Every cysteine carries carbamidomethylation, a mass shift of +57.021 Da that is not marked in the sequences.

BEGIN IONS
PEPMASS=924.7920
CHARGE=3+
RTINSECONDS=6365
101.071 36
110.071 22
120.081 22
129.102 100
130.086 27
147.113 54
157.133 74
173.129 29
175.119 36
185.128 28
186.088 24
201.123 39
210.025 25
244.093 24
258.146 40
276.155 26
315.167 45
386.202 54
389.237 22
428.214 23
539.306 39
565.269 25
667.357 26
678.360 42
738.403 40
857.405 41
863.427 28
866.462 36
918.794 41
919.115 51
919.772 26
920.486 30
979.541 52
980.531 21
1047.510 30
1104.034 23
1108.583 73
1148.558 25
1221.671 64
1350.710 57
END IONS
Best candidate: AIQDHLLEVEQSKDQMEKEMLEK isolated at M+1
Confidence in the match: 90%
PTMs: none; Chemical formula: C117H195N31O42S2; Explained intensity: 42%; Source protein: Nucleoprotein TPR (TPR, P12270)
Matched peaks: 101.071 immonium Q | 110.071 immonium H | 129.102 y1-18 | 130.086 y1-17 | 147.113 y1 | 157.133 a2 | 185.128 b2 | 258.146 y2-18 | 276.155 y2 | 389.237 y3 | 428.214 b4 | 565.269 b5 | 678.360 b6 | 918.794 precursor-17^3 | 920.486 b8 | 1047.510 y17^2 | 1104.034 y18^2

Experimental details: Taxon: Homo sapiens. Sample conditions: strain: primary erythroid progenitor (CFU-E) cells; material: whole cell lysate; clinical group: healthy donor; treatment: unstimulated, growth factor deprived; method: label-free LC-MS/MS, Q Exactive. Protease used: trypsin. The data were collected using HCD fragmentation.